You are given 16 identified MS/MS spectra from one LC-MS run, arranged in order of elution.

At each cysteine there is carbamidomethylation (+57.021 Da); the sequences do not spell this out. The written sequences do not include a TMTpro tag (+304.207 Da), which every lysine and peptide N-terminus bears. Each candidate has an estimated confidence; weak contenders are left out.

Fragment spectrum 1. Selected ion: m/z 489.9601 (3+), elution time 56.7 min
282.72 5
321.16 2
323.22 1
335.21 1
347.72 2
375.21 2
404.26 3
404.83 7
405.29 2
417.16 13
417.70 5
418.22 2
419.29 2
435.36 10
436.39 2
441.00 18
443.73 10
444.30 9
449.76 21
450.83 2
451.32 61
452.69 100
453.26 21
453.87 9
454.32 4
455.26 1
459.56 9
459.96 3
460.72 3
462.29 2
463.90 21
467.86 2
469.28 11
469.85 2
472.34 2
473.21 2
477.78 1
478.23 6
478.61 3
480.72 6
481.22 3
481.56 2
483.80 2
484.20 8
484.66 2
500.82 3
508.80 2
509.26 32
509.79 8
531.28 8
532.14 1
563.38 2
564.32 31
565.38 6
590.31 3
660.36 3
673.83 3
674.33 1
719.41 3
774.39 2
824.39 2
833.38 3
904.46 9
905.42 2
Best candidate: VGEENALK (firm, 98%)
Calculated mass: 1466.8590 Da
Fragment matches: 451.32 y1 | 564.32 y2 | 404.26 b1 | 590.31 b3 | 719.41 b4 | 833.38 b5 | 417.16 b5++ | 904.46 b6 | 452.69 b6++ | 509.26 b7++ | 443.73 b6-H2O++ | 565.38 y2 iso1 | 905.42 b6 iso1

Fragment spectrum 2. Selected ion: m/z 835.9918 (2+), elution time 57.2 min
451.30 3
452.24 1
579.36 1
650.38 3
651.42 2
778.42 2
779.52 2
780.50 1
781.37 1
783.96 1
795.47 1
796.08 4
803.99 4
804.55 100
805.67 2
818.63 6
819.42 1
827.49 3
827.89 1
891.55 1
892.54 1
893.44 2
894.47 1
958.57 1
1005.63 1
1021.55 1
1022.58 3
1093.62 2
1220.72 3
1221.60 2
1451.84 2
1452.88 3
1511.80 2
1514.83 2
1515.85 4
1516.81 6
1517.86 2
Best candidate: M[Oxidation]SQLLQAQK (good, 90%)
Calculated mass: 1669.9682 Da
Fragment matches: 451.30 y1 | 579.36 y2 | 893.44 b5 | 1021.55 b6 | 1220.72 b8 | 1221.60 b8 iso1

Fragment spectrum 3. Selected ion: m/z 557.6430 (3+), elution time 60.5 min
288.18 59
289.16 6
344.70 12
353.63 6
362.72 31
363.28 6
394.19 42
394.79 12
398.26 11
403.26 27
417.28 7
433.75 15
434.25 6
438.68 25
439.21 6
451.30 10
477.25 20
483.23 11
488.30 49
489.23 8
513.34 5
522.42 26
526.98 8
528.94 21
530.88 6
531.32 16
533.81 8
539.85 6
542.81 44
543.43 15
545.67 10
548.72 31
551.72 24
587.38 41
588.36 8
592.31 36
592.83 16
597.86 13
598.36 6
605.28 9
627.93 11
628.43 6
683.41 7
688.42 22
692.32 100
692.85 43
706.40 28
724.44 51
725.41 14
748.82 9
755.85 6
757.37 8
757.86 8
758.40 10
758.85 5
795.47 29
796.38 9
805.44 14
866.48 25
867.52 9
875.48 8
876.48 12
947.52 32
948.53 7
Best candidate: GDAGTVAAHVAELR (firm, 99%)
Calculated mass: 1669.9072 Da
Fragment matches: 288.18 y2 | 417.28 y3 | 488.30 y4 | 587.38 y5 | 724.44 y6 | 362.72 y6++ | 795.47 y7 | 398.26 y7++ | 866.48 y8 | 433.75 y8++ | 483.23 y9++ | 597.86 y12++ | 477.25 b2 | 605.28 b4 | 706.40 b5 | 805.44 b6 | 876.48 b7 | 438.68 b7++ | 947.52 b8 | 542.81 b9++ | 592.31 b10++ | 627.93 b11++ | 692.32 b12++ | 688.42 b5-H2O | 683.41 b12-H2O++ | 533.81 y10++ or b9-H2O++ | 551.72 precursor-H2O+++ | 489.23 y4 iso1 | 588.36 y5 iso1 | 725.41 y6 iso1 | 796.38 y7 iso1 | 867.52 y8 iso1

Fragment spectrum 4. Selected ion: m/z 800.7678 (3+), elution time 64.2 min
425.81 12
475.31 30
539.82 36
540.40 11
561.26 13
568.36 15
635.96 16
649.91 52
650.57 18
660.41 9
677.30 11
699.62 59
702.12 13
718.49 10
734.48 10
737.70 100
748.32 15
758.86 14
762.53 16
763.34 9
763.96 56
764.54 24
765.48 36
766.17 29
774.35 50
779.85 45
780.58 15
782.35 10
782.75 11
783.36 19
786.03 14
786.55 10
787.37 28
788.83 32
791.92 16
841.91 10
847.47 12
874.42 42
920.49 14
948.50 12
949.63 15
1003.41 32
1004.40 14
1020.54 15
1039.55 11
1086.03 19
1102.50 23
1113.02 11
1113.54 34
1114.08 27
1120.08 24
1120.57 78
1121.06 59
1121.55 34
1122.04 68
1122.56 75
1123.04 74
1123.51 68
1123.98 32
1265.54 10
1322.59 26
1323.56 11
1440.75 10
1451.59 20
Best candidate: KLVEGYVESPEAEADR (firm, 99%)
Calculated mass: 2399.2829 Da
Fragment matches: 561.26 y5 | 787.37 y7 | 874.42 y8 | 1003.41 y9 | 1102.50 y10 | 1265.54 y11 | 1322.59 y12 | 1451.59 y13 | 425.81 b2++ | 949.63 b3 | 475.31 b3++ | 539.82 b4++ | 568.36 b5++ | 649.91 b6++ | 699.62 b7++ | 763.96 b8++ | 920.49 b11++ | 1020.54 b13++ | 1113.54 b15++ | 1004.40 y9 iso1 | 1323.56 y12 iso1

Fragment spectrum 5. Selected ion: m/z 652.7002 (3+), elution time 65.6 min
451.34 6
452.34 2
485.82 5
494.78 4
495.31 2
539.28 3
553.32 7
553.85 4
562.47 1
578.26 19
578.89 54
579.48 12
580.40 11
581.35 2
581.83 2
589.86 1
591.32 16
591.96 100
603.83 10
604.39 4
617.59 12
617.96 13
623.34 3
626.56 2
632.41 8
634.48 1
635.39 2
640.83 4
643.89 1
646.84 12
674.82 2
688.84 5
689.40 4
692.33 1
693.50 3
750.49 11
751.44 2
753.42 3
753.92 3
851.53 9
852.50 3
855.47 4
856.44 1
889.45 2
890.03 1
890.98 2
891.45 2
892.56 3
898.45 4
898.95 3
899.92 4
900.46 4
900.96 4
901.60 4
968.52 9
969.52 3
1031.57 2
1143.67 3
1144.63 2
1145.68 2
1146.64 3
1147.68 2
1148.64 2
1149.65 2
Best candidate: CGIGYLHTGIEK (firm, 99%)
Calculated mass: 1955.0796 Da
Fragment matches: 451.34 y1 | 580.40 y2 | 693.50 y3 | 750.49 y4 | 851.53 y5 | 494.78 y6++ | 635.39 b3 | 855.47 b5 | 968.52 b6 | 553.32 b7++ | 603.83 b8++ | 632.41 b9++ | 753.42 b11++ | 646.84 precursor-H2O+++ | 452.34 y1 iso1 | 581.35 y2 iso1 | 751.44 y4 iso1 | 852.50 y5 iso1 | 856.44 b5 iso1 | 969.52 b6 iso1

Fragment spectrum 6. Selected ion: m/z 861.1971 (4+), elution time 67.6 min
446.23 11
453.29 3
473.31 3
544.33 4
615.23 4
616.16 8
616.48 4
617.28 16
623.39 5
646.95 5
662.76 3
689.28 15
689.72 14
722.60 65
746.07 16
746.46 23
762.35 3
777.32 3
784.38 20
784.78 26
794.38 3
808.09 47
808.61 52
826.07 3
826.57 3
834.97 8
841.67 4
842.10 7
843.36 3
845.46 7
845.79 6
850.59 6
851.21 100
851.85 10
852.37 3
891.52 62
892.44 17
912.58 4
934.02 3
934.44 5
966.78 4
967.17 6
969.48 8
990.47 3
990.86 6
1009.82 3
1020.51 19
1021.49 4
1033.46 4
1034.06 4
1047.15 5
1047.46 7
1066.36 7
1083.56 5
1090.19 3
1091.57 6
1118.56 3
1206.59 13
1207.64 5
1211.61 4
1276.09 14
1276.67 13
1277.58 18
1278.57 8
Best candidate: RIEELHLETQNAQAQVADAEPSYAGLGAR (firm, 99%)
Calculated mass: 3440.7609 Da
Fragment matches: 544.33 y6 | 794.38 y8 | 891.52 y9 | 446.23 y9++ | 1020.51 y10 | 1091.57 y11 | 1206.59 y12 | 1277.58 y13 | 689.72 b15+++ | 722.60 b16+++ | 746.46 b17+++ | 784.78 b18+++ | 1211.61 b19++ | 808.09 b19+++ | 1276.09 b20++ | 851.21 b20+++ | 689.28 y7-H2O or y14++ | 892.44 y9 iso1 | 1021.49 y10 iso1 | 1207.64 y12 iso1 | 1278.57 y13 iso1

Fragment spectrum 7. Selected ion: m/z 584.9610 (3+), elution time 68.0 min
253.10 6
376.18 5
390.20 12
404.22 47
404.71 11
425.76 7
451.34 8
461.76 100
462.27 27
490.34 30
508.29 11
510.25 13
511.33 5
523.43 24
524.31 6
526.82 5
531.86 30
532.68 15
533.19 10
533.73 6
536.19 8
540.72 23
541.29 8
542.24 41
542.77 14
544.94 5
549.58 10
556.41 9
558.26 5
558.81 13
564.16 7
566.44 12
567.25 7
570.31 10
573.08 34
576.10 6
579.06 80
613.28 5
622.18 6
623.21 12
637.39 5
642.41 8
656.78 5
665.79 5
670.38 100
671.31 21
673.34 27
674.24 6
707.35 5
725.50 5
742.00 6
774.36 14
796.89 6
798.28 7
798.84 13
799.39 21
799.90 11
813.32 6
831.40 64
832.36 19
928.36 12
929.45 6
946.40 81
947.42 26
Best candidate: AFFHDGTYSTFR (firm, 99%)
Calculated mass: 1751.8592 Da
Fragment matches: 510.25 y4 | 673.34 y5 | 774.36 y6 | 831.40 y7 | 946.40 y8 | 542.24 y9++ | 376.18 b1 | 523.43 b2 | 670.38 b3 | 404.22 b4++ | 461.76 b5++ | 490.34 b6++ | 540.72 b7++ | 665.79 b9++ | 533.19 y9-H2O++ | 531.86 b7-H2O++ | 613.28 b8-H2O++ | 656.78 b9-H2O++ | 707.35 b10-H2O++ | 642.41 a3 | 579.06 precursor-H2O+++ | 511.33 y4 iso1 | 524.31 b2 iso1 | 671.31 b3 iso1 | 674.24 y5 iso1 | 832.36 y7 iso1 | 947.42 y8 iso1

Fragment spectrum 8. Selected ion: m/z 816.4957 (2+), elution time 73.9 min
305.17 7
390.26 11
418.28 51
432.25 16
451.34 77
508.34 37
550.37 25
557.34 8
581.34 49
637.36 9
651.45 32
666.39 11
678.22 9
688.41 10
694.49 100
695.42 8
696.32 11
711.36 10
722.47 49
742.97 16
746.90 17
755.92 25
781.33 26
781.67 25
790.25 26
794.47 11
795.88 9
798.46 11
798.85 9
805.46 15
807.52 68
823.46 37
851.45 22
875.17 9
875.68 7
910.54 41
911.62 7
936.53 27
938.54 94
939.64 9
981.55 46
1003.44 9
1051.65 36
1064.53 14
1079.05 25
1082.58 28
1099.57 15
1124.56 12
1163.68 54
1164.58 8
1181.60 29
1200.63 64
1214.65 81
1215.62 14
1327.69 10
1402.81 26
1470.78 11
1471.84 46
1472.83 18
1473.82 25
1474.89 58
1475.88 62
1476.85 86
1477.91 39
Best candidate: LYISEATVK (firm, 99%)
Calculated mass: 1630.9791 Da
Fragment matches: 451.34 y1 | 550.37 y2 | 651.45 y3 | 722.47 y4 | 851.45 y5 | 938.54 y6 | 1051.65 y7 | 1214.65 y8 | 418.28 b1 | 581.34 b2 | 694.49 b3 | 781.33 b4 | 910.54 b5 | 981.55 b6 | 1082.58 b7 | 1181.60 b8 | 1064.53 b7-H2O | 1163.68 b8-H2O | 390.26 a1 | 666.39 a3 | 807.52 precursor-H2O++ | 695.42 b3 iso1 | 911.62 b5 iso1 | 939.64 y6 iso1 | 1164.58 b8-H2O iso1 | 1215.62 y8 iso1

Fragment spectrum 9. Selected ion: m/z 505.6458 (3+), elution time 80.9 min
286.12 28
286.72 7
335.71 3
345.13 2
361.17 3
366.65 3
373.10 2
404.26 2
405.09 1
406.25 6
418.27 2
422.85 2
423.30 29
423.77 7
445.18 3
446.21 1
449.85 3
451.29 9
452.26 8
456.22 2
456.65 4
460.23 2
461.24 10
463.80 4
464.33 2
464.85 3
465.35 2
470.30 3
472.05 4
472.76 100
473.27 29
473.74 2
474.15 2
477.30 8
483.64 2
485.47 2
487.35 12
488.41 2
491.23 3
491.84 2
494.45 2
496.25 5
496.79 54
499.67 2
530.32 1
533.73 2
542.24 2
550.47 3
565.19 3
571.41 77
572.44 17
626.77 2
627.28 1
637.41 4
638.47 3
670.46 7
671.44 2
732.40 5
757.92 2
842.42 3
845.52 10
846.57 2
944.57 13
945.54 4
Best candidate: IQADLVPISVR (firm, 99%)
Calculated mass: 1513.9153 Da
Fragment matches: 361.17 y3 | 571.41 y5 | 286.12 y5++ | 670.46 y6 | 335.71 y6++ | 449.85 y8++ | 418.27 b1 | 732.40 b4 | 845.52 b5 | 423.30 b5++ | 944.57 b6 | 472.76 b6++ | 572.44 y5 iso1 | 671.44 y6 iso1 | 846.57 b5 iso1 | 945.54 b6 iso1

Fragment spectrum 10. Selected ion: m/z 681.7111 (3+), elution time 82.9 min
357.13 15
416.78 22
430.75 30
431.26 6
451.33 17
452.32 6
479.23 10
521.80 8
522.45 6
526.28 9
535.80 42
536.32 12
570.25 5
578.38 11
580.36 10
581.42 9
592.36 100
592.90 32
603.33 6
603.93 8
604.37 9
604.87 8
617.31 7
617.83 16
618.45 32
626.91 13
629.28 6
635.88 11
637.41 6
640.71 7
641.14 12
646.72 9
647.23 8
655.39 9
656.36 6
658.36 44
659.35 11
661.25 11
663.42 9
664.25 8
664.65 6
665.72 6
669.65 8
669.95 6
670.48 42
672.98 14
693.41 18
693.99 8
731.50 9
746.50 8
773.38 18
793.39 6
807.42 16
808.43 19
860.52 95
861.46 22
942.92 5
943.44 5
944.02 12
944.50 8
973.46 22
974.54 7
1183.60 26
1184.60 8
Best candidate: HTLGFPLLSDPEGTVR (firm, 99%)
Calculated mass: 2042.1121 Da
Fragment matches: 658.36 y6 | 773.38 y7 | 973.46 y9 | 1183.60 y11 | 665.72 y12++ | 860.52 b5 | 479.23 b6++ | 535.80 b7++ | 635.88 b9++ | 693.41 b10++ | 626.91 b9-H2O++ | 357.13 b4++ or y3-H2O | 430.75 y8++ or b5++ | 592.36 y11++ or b8++ | 659.35 y6 iso1 | 861.46 b5 iso1 | 974.54 y9 iso1 | 1184.60 y11 iso1

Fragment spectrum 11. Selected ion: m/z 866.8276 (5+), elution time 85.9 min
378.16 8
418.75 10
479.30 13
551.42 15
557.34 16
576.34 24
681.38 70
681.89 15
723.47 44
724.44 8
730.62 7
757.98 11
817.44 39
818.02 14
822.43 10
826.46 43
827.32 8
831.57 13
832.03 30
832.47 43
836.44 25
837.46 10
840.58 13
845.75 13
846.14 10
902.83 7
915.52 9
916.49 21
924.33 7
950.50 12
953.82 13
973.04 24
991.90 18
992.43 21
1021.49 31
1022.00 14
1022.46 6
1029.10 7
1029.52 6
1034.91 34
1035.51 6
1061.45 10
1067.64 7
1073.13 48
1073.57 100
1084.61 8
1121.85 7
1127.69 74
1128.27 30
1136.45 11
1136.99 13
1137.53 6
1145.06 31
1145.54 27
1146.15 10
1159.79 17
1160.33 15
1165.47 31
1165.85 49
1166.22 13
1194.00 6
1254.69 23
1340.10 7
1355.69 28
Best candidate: TAVFINYDENDGFFDHVPPPVPGTESAEDKEER (good, 90%)
Calculated mass: 4329.0999 Da
Fragment matches: 826.46 y12++ | 924.33 y14++ | 973.04 y15++ | 1021.49 y16++ | 681.38 y16+++ | 991.90 y24+++ | 1034.91 y25+++ | 1073.57 y26+++ | 1127.69 y27+++ | 1165.85 y28+++ | 576.34 b3 | 723.47 b4 | 836.44 b5 | 950.50 b6 | 1145.06 b17++ | 1194.00 b18++ | 1340.10 b21++ | 378.16 a1 | 724.44 b4 iso1 | 837.46 b5 iso1

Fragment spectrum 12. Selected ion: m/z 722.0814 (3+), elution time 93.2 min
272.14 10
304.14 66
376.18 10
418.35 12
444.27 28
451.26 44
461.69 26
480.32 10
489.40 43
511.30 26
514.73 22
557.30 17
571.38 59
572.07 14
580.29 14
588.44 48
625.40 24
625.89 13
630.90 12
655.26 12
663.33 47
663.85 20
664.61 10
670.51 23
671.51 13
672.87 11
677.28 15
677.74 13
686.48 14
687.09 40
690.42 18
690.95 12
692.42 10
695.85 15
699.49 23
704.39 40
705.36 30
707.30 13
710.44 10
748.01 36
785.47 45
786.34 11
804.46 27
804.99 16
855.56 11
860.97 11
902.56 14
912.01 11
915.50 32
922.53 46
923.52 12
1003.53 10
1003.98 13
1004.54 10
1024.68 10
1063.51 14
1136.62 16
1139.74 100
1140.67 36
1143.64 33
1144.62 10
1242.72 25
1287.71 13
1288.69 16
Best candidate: LAPLTDLDVHDLITAPR (firm, 99%)
Calculated mass: 2163.2224 Da
Fragment matches: 272.14 y2 | 444.27 y4 | 557.30 y5 | 670.51 y6 | 785.47 y7 | 922.53 y8 | 461.69 y8++ | 511.30 y9++ | 1136.62 y10 | 625.40 y11++ | 418.35 b1 | 489.40 b2 | 699.49 b4 | 915.50 b6 | 1143.64 b8 | 1242.72 b9 | 690.42 b10++ | 748.01 b11++ | 804.46 b12++ | 860.97 b13++ | 912.01 b14++ | 1003.53 y9-H2O | 902.56 b14-H2O++ | 786.34 y7 iso1 | 923.52 y8 iso1 | 1144.62 b8 iso1

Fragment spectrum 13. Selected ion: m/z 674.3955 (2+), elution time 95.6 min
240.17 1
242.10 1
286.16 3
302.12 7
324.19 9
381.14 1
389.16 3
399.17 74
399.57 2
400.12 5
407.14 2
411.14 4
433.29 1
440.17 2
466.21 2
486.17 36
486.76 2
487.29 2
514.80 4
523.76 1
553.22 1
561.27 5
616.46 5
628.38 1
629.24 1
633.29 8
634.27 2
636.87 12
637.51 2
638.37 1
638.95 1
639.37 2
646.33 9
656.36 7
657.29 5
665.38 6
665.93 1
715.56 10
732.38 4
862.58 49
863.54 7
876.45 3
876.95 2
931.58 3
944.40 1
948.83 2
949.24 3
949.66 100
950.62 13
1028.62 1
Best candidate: VLVVFSPPEG (firm, 99%)
Calculated mass: 1346.7770 Da
Fragment matches: 302.12 y3 | 399.17 y4 | 486.17 y5 | 633.29 y6 | 732.38 y7 | 616.46 b3 | 715.56 b4 | 862.58 b5 | 949.66 b6 | 931.58 b6-H2O | 665.38 precursor-H2O++ | 634.27 y6 iso1 | 863.54 b5 iso1 | 950.62 b6 iso1

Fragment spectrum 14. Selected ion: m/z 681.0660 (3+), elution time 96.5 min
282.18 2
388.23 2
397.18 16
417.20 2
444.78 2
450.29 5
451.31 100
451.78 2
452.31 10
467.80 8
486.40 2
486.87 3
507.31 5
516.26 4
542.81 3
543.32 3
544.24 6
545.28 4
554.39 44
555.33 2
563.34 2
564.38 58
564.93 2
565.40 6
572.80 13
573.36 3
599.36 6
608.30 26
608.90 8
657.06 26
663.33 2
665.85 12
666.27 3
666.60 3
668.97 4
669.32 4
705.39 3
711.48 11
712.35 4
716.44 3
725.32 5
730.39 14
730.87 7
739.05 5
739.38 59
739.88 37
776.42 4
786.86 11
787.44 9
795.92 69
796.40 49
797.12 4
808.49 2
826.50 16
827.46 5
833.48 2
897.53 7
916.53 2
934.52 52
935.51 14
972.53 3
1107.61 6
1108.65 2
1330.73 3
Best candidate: IATDAGTPLADFLK (firm, 99%)
Calculated mass: 2040.1752 Da
Fragment matches: 451.31 y1 | 564.38 y2 | 711.48 y3 | 826.50 y4 | 897.53 y5 | 1107.61 y7 | 554.39 y7++ | 668.97 y10++ | 705.39 b4 | 776.42 b5 | 833.48 b6 | 934.52 b7 | 467.80 b7++ | 516.26 b8++ | 572.80 b9++ | 608.30 b10++ | 1330.73 b11 | 665.85 b11++ | 739.38 b12++ | 795.92 b13++ | 916.53 b7-H2O | 507.31 b8-H2O++ | 599.36 b10-H2O++ | 657.06 b11-H2O++ | 730.39 b12-H2O++ | 786.86 b13-H2O++ | 712.35 y3 iso1 | 827.46 y4 iso1 | 935.51 b7 iso1 | 1108.65 y7 iso1

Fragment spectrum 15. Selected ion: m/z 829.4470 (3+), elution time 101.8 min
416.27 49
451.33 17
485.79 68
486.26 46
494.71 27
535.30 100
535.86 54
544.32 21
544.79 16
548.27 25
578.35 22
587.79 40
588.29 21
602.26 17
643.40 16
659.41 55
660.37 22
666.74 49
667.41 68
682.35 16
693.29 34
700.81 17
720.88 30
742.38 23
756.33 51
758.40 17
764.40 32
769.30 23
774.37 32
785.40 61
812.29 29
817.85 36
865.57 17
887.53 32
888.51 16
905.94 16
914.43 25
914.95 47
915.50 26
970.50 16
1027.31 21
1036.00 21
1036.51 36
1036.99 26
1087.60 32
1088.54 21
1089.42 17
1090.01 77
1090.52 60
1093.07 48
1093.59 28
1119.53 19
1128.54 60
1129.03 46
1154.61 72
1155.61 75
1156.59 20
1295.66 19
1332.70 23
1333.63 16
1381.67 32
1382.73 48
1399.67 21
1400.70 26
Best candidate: AGDPEITVSGTPADLVGWLAGR (good, 90%)
Calculated mass: 2485.3137 Da
Fragment matches: 416.27 y4 | 602.26 y5 | 659.41 y6 | 758.40 y7 | 1154.61 y11 | 1399.67 y14 | 700.81 y14++ | 548.27 b3 | 774.37 b5 | 887.53 b6 | 1087.60 b8 | 1332.70 b11 | 666.74 b11++ | 914.95 b16++ | 1036.51 b18++ | 1093.07 b19++ | 1128.54 b20++ | 1295.66 y13-NH3 | 970.50 b7-H2O or y19++ | 1027.31 b18-H2O++ or y20++ | 660.37 y6 iso1 | 888.51 b6 iso1 | 1088.54 b8 iso1 | 1333.63 b11 iso1

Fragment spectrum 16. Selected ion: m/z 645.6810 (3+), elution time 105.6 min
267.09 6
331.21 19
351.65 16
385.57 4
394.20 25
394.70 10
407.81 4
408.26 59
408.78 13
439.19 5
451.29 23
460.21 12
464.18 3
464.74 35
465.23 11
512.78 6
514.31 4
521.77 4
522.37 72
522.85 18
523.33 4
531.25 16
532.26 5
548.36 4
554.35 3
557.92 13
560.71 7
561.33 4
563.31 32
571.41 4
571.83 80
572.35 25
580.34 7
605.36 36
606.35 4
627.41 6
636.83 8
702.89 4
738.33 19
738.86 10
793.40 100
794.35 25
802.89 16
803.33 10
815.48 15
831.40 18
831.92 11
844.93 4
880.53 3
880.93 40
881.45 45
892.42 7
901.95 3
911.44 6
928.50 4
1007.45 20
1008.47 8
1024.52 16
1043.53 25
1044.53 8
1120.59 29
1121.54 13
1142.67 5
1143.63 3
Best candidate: WNPILDVFDAEGVR (firm, 99%)
Calculated mass: 1934.0223 Da
Fragment matches: 331.21 y3 | 460.21 y4 | 531.25 y5 | 793.40 y7 | 892.42 y8 | 1007.45 y9 | 1120.59 y10 | 560.71 y10++ | 605.36 b2 | 815.48 b4 | 408.26 b4++ | 928.50 b5 | 464.74 b5++ | 1043.53 b6 | 522.37 b6++ | 1142.67 b7 | 571.83 b7++ | 702.89 b9++ | 738.33 b10++ | 802.89 b11++ | 831.40 b12++ | 881.45 b13++ | 514.31 y5-NH3 | 911.44 b5-NH3 | 532.26 y5 iso1 | 606.35 b2 iso1 | 794.35 y7 iso1 | 1008.47 y9 iso1 | 1044.53 b6 iso1 | 1121.54 y10 iso1 | 1143.63 b7 iso1

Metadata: The sample was prepared from Streptomyces formicae. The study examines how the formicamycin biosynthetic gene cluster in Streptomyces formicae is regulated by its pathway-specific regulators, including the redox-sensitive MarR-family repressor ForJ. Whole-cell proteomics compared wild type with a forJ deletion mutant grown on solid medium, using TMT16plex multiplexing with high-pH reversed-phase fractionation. The sample: material: whole-cell biomass; medium: SFM agar; time: 5 days growth. Protease for the digest: trypsin. Instrument and fragmentation method: Orbitrap Eclipse, CID. Fragment m/z values are accurate only to about 0.5.